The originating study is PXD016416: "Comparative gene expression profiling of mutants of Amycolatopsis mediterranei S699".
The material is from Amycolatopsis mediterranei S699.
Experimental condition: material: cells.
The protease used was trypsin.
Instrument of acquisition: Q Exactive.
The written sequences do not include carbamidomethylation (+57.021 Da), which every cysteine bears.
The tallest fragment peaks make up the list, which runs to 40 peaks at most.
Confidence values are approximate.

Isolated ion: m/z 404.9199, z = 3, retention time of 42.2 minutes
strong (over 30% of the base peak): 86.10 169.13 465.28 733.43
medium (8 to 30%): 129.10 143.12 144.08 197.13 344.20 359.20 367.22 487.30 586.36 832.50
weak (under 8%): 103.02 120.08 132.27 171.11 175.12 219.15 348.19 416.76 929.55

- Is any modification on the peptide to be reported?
  No, none.

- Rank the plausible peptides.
  LGLPVFVKPSR (secure, 99%)

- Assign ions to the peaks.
  175.12 → y1
359.20 → y3
487.30 → y4
586.36 → y5
733.43 → y6
367.22 → y6^2
832.50 → y7
416.76 → y7^2
465.28 → y8^2
171.11 → b2
143.12 → a2
169.13 → int(PV-CO)
197.13 → int(PV)
344.20 → int(PVF)
86.10 → imm. L/I
120.08 → imm. F

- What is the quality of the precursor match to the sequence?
  We calculate m/z 404.9203, so the error is -1.0 ppm.

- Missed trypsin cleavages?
  None.

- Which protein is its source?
  D-alanine--D-alanine ligase (ddl, A0A9R0U743), residues 179 to 189.